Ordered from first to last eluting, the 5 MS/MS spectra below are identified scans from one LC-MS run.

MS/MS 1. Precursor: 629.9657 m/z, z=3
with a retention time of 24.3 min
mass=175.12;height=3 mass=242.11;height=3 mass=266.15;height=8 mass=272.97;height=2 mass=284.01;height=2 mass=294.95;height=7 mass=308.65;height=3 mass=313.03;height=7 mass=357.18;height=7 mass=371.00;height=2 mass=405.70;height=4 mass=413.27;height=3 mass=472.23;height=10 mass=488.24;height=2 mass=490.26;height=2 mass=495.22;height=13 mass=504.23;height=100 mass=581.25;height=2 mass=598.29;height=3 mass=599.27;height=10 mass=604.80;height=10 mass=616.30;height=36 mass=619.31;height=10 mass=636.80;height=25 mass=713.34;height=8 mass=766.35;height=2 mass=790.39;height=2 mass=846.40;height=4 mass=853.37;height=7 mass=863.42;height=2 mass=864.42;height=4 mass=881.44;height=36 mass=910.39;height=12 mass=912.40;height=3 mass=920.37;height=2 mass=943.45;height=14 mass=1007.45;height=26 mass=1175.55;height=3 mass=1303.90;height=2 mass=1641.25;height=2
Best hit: KETEQPPAPGSM[Oxidation]EESVR
Confidence: very high
Matched peaks:
mz,ion
175.12,y1
242.11,internal-PGS
266.15,internal-PPA
308.65,b5^2
357.18,b6^2
405.70,b7^2
472.23,y9-CH4SO^2
488.24,b4
490.26,y4
495.22,y9-H2O^2
504.23,y9^2
598.29,b5-H2O
599.27,b5-NH3
604.80,y12-CH4SO^2
616.30,b5
619.31,y5
636.80,y12^2
713.34,b6
766.35,y6
846.40,y8-CH4SO
853.37,y7
863.42,b8-H2O
864.42,b8-NH3
881.44,b8
910.39,y8
943.45,y9-CH4SO
1007.45,y9
1175.55,y11

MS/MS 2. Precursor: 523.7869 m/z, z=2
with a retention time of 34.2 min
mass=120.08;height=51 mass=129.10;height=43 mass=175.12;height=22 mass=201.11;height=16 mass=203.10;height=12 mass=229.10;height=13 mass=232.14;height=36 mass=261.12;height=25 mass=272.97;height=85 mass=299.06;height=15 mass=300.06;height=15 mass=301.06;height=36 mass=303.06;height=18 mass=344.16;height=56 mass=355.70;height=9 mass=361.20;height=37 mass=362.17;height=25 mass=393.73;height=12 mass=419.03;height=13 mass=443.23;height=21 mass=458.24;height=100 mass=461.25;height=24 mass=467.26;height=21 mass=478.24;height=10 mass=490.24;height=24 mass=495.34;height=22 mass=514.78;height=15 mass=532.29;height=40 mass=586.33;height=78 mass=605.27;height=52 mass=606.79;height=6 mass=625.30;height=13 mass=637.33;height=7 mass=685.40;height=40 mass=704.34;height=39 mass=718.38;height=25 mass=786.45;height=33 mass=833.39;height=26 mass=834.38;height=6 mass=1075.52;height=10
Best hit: [Acetyl]-AFTVKPEGR
Confidence: very high
Matched peaks:
mz,ion
120.08,imm(F)
175.12,y1
232.14,y2
261.12,b2
344.16,b3-H2O
362.17,b3
393.73,y7^2
443.23,b4-H2O
458.24,y4
467.26,y8^2
514.78,precursor-H2O^2
586.33,y5
685.40,y6
786.45,y7

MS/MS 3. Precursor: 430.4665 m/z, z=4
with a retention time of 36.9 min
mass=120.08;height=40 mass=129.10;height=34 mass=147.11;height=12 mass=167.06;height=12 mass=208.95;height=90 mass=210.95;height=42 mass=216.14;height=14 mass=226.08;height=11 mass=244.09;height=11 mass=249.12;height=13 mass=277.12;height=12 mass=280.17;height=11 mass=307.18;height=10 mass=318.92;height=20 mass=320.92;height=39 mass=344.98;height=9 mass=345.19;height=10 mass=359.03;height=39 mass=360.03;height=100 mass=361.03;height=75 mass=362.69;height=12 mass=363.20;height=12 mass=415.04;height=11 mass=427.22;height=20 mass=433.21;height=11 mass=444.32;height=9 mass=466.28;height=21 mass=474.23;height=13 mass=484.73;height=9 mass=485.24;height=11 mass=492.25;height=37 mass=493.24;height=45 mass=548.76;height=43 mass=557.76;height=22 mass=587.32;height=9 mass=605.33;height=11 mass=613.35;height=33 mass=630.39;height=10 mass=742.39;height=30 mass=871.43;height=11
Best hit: SKFELENEEFYRK
Confidence: very high
Matched peaks:
mz,ion
120.08,imm(F)
129.10,y1-H2O
147.11,y1
216.14,b2
226.08,internal-EN-H2O
244.09,internal-EN
249.12,internal-FE-CO
277.12,internal-FE
307.18,y4^2
345.19,b3-H2O
362.69,y5-H2O^2
363.20,b3
427.22,y6-H2O^2
466.28,y3
474.23,b4-H2O
484.73,y7-NH3^2
492.25,b4
493.24,y7^2
548.76,y8-H2O^2
557.76,y8^2
587.32,b5-H2O
605.33,b5
613.35,y4
742.39,y5
871.43,y6

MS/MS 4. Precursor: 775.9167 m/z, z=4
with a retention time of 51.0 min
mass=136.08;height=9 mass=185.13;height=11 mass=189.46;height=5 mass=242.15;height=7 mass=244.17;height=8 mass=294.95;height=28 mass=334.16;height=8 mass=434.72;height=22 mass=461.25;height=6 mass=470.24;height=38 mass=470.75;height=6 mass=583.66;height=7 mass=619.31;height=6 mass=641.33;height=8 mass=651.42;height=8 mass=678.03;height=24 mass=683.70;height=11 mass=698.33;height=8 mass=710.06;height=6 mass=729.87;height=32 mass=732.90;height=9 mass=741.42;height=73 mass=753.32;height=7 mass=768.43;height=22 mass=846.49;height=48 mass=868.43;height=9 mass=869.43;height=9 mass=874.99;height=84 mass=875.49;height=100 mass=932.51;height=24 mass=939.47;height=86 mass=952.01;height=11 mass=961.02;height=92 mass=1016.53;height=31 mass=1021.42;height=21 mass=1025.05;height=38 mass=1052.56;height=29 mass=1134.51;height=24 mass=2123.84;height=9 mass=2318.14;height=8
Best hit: AATHGLM[Oxidation]LGALQGDGPLPAELEELRNRVR
Confidence: high
Matched peaks:
mz,ion
185.13,internal-AL
242.15,internal-LQ
434.72,b9^2
470.24,b10^2
583.66,y15^3
619.31,b13^2
683.70,y18^3
698.33,b7
732.90,y12-NH3^2
741.42,y12^2
846.49,y14^2
868.43,b9
869.43,b9 isotope
874.99,y15^2
875.49,y15^2 isotope
932.51,y16^2
939.47,b10
952.01,y17-H2O^2
961.02,y17^2
1016.53,y18-NH3^2
1025.05,y18^2
1052.56,b11

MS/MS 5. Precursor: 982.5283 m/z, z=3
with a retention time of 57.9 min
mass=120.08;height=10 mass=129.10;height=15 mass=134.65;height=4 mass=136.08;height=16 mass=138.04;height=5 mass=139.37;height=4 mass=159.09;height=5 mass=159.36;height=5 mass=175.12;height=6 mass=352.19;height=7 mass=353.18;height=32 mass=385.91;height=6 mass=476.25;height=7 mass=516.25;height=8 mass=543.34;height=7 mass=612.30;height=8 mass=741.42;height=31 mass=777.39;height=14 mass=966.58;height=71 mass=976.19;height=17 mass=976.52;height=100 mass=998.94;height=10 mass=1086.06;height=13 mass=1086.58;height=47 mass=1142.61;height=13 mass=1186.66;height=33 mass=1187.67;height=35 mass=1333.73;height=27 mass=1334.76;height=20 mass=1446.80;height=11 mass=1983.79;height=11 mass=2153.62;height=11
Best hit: QQLYKLYEADFVLFGYPKPENLLR isolated at M+1
Confidence: high
Matched peaks:
mz,ion
120.08,imm(F)
136.08,imm(Y)
175.12,y1
352.19,b3-H2O
353.18,b3-NH3
516.25,b4-NH3
741.42,y6
966.58,y8
976.19,precursor-H2O^3
976.52,precursor-NH3^3
1086.06,y18^2
1142.61,y19^2
1186.66,y10
1187.67,y10 isotope
1333.73,y11
1446.80,y12

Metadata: organism=Homo sapiens. Digestion: trypsin. The peptide ions were fragmented by HCD.